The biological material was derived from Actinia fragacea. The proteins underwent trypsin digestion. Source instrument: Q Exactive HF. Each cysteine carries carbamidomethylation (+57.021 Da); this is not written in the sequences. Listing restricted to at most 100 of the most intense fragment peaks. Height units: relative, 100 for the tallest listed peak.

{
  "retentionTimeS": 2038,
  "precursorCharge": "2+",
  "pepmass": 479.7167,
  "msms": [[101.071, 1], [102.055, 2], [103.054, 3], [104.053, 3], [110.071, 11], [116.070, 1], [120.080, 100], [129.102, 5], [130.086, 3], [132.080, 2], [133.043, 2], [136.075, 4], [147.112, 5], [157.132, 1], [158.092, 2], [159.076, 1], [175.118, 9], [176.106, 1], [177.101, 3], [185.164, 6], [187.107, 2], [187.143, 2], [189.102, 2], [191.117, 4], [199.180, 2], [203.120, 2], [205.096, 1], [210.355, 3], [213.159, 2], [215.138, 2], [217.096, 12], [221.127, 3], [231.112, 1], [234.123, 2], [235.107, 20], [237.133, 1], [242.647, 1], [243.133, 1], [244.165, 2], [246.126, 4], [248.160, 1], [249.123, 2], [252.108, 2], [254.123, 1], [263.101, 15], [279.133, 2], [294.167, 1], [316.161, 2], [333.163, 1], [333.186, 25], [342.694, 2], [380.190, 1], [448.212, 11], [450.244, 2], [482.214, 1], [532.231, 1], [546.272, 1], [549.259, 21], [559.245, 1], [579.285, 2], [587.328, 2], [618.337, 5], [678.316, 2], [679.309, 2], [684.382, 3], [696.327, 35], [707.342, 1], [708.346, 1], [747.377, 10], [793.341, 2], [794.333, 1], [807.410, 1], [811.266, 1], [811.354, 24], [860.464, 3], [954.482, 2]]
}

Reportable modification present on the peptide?
None.

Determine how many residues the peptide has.
Residues: 8.

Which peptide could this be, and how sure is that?
FDFTDGTR, 99%

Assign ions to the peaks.
120.080 -> imm. F | 158.092 -> y1-NH3 | 159.076 -> GT internal | 175.118 -> y1 | 221.127 -> FT-CO internal | 231.112 -> FT-H2O internal | 235.107 -> a2 | 249.123 -> FT internal | 263.101 -> b2 | 316.161 -> y3-NH3 | 333.186 -> y3 | 448.212 -> y4 | 532.231 -> y5-NH3 | 549.259 -> y5 | 678.316 -> y6-H2O | 696.327 -> y6 | 793.341 -> y7-H2O | 794.333 -> y7-NH3 | 811.354 -> y7